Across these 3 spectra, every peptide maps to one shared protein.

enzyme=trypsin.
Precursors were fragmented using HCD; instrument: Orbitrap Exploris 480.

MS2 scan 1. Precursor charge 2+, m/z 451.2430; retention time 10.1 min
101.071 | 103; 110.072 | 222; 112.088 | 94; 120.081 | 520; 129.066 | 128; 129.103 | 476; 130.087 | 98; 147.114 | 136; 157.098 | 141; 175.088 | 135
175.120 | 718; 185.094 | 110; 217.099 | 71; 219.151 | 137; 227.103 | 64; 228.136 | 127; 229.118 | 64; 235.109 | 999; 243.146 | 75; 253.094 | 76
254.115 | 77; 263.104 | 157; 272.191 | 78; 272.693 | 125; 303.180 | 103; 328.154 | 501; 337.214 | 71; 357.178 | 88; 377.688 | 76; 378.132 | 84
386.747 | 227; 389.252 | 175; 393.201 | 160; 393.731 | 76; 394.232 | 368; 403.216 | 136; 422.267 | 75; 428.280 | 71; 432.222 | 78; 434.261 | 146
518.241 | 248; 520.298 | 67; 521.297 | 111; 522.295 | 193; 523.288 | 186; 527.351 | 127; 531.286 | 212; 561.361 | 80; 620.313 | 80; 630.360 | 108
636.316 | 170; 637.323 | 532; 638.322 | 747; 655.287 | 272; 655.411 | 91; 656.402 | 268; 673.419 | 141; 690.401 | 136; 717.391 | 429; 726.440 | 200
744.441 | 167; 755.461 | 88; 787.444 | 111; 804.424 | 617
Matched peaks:
101.071 imm(Q)
112.088 imm(R-NH3)
157.098 a2
175.120 y1
185.094 b2
254.115 b3-H2O
303.180 y2
357.178 internal-VEQ
432.222 y3
531.286 y4
630.360 y5
717.391 y6
804.424 y7
First choice: PSSVVEQR
P(correct): 99%

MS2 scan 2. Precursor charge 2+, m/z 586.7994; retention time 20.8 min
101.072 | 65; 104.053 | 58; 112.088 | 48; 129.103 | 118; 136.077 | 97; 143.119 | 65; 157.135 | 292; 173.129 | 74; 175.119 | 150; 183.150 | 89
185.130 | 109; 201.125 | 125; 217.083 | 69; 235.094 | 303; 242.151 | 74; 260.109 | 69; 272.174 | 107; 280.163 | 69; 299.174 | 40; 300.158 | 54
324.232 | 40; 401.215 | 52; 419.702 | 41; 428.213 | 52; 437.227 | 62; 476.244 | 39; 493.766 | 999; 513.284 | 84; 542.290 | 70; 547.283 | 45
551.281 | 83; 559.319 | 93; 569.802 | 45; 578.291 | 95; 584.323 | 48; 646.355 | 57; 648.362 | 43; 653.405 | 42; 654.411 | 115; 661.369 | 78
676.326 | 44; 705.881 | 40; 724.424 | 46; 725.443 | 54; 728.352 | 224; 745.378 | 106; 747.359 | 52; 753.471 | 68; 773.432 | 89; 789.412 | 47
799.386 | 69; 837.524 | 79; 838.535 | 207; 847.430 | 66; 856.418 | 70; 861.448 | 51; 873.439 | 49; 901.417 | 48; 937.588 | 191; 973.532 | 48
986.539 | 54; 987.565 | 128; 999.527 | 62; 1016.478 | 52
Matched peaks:
101.072 imm(Q)
104.053 imm(M)
112.088 imm(R-NH3)
175.119 y1
272.174 y2
299.174 internal-LQG
300.158 b3
428.213 b4
437.227 y7++
493.766 y8++
542.290 y4-NH3
551.281 y9++
559.319 y4
578.291 p-NH3++
728.352 y6-NH3
745.378 y6
856.418 y7-NH3
873.439 y7
901.417 b8
986.539 y8
First choice: ADLQGEMRPR
P(correct): 99%

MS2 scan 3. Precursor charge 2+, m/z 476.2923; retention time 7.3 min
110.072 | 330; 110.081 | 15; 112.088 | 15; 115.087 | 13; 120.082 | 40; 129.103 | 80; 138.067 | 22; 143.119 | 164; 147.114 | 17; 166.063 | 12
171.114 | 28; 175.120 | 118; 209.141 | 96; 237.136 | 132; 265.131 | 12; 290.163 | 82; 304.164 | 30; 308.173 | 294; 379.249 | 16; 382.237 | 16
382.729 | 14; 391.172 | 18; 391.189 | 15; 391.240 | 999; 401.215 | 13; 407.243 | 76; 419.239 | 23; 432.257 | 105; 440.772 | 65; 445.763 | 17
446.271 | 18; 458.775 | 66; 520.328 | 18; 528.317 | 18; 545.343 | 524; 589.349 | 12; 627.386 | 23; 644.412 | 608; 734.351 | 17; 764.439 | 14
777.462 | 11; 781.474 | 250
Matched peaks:
110.072 imm(H)
112.088 imm(R-NH3)
143.119 a2
171.114 b2
175.120 y1
209.141 internal-VH-CO
237.136 internal-VH
290.163 b3-H2O
304.164 y2
308.173 b3
379.249 a4
382.237 y6-H2O++
382.729 y6-NH3++
391.240 y6++
407.243 b4
432.257 y3
440.772 y7++
520.328 b5
528.317 y4-NH3
545.343 y4
627.386 y5-NH3
644.412 y5
764.439 y6-NH3
777.462 b7
781.474 y6
First choice: AVHVIKER
P(correct): 99%

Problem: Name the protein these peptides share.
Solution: Trigger factor (tig, A0A4P6HLQ3, Solidesulfovibrio carbinolicus).

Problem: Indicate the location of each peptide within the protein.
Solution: PSSVVEQR (50-57), AVHVIKER (238-245), ADLQGEMRPR (338-347).

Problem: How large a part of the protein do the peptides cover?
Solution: A total of 26 of 440 residues (6%).